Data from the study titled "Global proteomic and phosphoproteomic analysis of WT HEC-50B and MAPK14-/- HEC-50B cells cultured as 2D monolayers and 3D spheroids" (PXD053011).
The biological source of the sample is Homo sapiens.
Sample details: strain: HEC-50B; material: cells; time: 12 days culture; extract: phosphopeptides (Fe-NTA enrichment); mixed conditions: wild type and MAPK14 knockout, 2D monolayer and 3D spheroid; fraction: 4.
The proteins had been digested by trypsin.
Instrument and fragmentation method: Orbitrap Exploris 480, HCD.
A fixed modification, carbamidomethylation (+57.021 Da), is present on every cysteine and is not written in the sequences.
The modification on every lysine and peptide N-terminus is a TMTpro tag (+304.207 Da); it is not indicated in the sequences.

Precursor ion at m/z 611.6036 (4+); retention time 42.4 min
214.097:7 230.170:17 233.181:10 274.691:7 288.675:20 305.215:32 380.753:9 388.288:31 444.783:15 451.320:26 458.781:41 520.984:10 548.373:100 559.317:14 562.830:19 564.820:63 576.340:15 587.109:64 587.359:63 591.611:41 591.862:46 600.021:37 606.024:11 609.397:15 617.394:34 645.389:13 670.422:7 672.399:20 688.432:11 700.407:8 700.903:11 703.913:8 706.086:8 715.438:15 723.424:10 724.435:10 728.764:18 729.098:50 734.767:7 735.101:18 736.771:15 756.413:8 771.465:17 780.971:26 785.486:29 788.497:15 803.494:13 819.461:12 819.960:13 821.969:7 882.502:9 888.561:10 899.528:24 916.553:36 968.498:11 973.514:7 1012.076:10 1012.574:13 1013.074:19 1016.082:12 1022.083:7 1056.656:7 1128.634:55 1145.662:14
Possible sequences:
- RDLVQPDKPAS(ph)PK (very strong, 99%)
PTMs: phosphorylation on S11 | Chemical formula: C87[13C]21H183N22[15N]6O32P | Monoisotopic mass: 2442.3817 Da | Intensity explained: 57% | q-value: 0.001 | Observed mass: 2442.385 Da
Labelled peaks: y2+ at 548.373, precursor-H3PO4++++ at 587.109, b7++ at 564.820, precursor-H3PO4++++ 13C at 587.359, b7+ at 1128.634, b5++ at 458.781, b5+ at 916.553, y3-H3PO4+ at 617.394, cleaved tag at 305.215, y5-H3PO4+ at 785.486, y1+ at 451.320, b8++ at 780.971, b5-NH3+ at 899.528, b3-NH3+ at 672.399, b2++ at 288.675, b4-NH3+ at 771.465, b2+ at 576.340, y6-H3PO4++ at 609.397, y8-H3PO4++ at 715.438, b4+ at 788.497, b2-NH3+ at 559.317, internal-PDK at 645.389, y4-H3PO4+ at 688.432, b8+++ at 520.984, a5+ at 888.561, y2++ at 274.691